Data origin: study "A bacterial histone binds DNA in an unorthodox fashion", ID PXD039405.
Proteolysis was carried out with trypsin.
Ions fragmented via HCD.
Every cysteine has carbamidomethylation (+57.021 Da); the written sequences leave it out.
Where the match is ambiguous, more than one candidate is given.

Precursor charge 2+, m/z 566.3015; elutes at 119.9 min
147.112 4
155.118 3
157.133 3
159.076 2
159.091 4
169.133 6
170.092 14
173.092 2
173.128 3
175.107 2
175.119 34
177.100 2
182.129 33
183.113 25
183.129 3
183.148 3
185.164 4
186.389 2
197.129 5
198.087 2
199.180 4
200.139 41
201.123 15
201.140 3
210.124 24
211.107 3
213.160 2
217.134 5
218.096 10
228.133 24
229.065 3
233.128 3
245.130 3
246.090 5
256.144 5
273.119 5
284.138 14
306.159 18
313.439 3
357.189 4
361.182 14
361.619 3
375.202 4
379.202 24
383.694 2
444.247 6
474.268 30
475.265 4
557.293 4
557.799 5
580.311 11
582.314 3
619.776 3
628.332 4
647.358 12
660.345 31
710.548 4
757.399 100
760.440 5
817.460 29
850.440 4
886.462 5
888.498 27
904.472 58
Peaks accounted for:
| m/z | ion |
|---|---|
| 159.09 | imm W |
| 175.12 | y(1) |
| 200.14 | a(2) |
| 201.14 | a(2) iso1 |
| 210.12 | b(2)-H2O |
| 211.11 | b(2)-NH3 |
| 217.13 | int(FP-CO) |
| 228.13 | b(2) |
| 245.13 | int(FP) |
| 256.14 | int(PW-CO) |
| 273.12 | y(2)-NH3 |
| 284.14 | int(PW) |
| 357.19 | b(3)-H2O |
| 361.18 | y(3) |
| 375.20 | b(3) |
| 379.20 | y(6)²⁺ |
| 474.27 | y(4) |
| 557.29 | p-H2O²⁺ |
| 557.80 | p-H2O²⁺ iso1 |
| 660.35 | y(5) |
| 757.40 | y(6) |
| 886.46 | y(7)-H2O |
| 904.47 | y(7) |
Ranking: {"QVFPWIADR": 0.99}
Modifications: none | Molecular formula: C54H78N14O13 | Calculated mass: 1130.5873 Da | Mass error: +1.0 ppm | Intensity explained: 60% | Protein's organism: Bdellovibrio bacteriovorus
Probable second peptide in the scan: NMAGLLIDMR (2+), giving b(2) 246.09, y(2) 306.16, y(5) 647.36, y(6) 760.44, y(7) 817.46, y(8) 888.50